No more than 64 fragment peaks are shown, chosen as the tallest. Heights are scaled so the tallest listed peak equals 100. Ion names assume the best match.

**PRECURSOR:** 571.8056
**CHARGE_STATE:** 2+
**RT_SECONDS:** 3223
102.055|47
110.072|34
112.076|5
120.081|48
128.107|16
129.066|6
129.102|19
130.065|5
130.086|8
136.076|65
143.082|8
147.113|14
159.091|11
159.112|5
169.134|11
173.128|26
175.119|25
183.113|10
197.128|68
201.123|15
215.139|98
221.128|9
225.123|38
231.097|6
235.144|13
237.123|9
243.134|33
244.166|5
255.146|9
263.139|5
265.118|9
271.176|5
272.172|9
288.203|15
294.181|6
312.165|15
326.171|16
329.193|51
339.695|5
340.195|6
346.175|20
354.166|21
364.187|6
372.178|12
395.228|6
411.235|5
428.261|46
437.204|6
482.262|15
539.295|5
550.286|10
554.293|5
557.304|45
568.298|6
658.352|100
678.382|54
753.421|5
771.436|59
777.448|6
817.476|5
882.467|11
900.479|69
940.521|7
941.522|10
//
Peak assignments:
175.119: y1
272.172: y2
329.193: y3
428.261: y4
557.304: y5
658.352: y6
771.436: y7
900.479: y8
243.134: b2
372.178: b3
255.146: y2-NH3
312.165: y3-NH3
411.235: y4-NH3
539.295: y5-H2O
753.421: y7-H2O
882.467: y8-H2O
225.123: b2-H2O
354.166: b3-H2O
568.298: b5-H2O
102.055: a1
215.139: a2
231.097: int(TE)
Peptide call: ELELTEVGPR 99%
PTMs: none; Monoisotopic mass: 1141.5979 Da; Error: -1.1 ppm; Matched intensity: 53%; Backbone bonds with an ion: 8 of 9; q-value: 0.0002; Observed mass: 1141.597 Da

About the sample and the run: Organism of origin: Drosophila melanogaster. Digested with trypsin. Which instrument and fragmentation? Q Exactive and HCD.